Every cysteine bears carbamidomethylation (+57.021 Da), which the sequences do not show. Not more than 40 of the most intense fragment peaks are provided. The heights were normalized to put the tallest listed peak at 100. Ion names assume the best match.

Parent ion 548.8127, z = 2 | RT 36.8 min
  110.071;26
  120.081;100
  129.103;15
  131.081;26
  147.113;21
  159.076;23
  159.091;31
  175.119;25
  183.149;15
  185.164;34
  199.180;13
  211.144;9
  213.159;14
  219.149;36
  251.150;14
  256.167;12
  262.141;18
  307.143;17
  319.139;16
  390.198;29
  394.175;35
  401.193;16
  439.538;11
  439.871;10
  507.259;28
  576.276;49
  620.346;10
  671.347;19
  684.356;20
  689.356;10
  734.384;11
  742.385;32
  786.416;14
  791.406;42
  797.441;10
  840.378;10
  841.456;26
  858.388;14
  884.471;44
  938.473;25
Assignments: y7 = 884.471, a2 = 185.164, imm. W = 159.091, imm. H = 110.071, y1 = 175.119, y5 = 684.356, b2 = 213.159, y6 = 797.441
Peptide matches:
#1 VLSLSVWHR - very strong, 99%
Modified residues: none; Formula: C51H81N15O12; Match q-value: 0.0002; Protein: Synaptotagmin-like protein 1 (SYTL1, E1BBK9); Residues: 369-377; Species: Bos taurus

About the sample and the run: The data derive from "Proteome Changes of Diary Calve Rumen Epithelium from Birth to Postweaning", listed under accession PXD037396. Origin (species): Bos taurus. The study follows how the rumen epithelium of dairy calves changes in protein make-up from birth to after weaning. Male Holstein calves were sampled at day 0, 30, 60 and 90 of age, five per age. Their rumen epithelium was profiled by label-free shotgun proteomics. Sample details: strain: Holstein; material: rumen epithelium. The protein sample was treated with trypsin for digestion. Note that the data were acquired on Q Exactive HF with HCD fragmentation.